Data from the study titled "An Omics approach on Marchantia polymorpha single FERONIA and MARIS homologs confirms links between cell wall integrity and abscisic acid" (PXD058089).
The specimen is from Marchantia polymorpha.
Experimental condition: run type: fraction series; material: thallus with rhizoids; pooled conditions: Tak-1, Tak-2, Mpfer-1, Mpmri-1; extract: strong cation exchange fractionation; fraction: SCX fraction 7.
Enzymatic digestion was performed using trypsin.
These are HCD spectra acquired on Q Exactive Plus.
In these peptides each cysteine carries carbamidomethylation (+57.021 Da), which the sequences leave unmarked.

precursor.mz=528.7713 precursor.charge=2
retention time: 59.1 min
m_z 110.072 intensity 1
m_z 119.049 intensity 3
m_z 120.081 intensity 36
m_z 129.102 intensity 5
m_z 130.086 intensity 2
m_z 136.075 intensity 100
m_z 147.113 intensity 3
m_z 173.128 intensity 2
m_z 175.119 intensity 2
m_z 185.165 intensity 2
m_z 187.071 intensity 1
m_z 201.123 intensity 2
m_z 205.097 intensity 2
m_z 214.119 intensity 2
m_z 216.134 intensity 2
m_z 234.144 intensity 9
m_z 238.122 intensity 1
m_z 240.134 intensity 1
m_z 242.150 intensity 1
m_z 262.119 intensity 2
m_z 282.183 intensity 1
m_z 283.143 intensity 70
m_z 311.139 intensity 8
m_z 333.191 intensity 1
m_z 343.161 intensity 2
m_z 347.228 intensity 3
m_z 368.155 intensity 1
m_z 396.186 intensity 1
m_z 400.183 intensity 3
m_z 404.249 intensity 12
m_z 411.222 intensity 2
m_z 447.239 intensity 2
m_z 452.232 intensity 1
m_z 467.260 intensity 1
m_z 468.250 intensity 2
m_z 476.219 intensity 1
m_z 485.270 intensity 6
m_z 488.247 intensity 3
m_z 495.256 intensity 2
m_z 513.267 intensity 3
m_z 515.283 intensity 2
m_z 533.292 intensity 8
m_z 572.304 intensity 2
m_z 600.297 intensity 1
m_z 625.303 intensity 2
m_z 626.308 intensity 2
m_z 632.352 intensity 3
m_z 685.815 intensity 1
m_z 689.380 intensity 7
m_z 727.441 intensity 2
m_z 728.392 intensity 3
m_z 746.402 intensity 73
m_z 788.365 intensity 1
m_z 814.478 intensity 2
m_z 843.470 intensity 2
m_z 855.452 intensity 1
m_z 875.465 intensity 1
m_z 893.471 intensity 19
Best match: YFGGVEGLSK - high, 99%
Mods: none; Elemental formula: C49H73N11O15; Theoretical neutral mass: 1055.5288 Da; Share of listed intensity explained: 87%; Cleavages seen: 8 of 9; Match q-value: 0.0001; From protein: Ig-like domain-containing protein (MARPO_0023s0068, A0A2R6XCJ3); Residues: 894-903; Species: Marchantia polymorpha; Observed mass: 1055.528 Da; Stretches of unproven order: G4-V5
Ion assignments: [(136.075, "imm(Y)"), (746.402, "y8"), (283.143, "a2"), (120.081, "imm(F)"), (893.471, "y9"), (404.249, "y4"), (234.144, "y2"), (311.139, "b2"), (533.292, "y5"), (689.380, "y7"), (129.102, "y1-H2O"), (728.392, "y8-H2O"), (347.228, "y3"), (147.113, "y1"), (130.086, "y1-NH3"), (173.128, "internal LS-CO"), (214.119, "internal GGV"), (447.239, "y9++"), (343.161, "internal GGVE"), (515.283, "y5-H2O"), (201.123, "internal LS"), (205.097, "internal FG"), (262.119, "internal FGG"), (216.134, "y2-H2O"), (187.071, "internal EG"), (875.465, "y9-H2O")]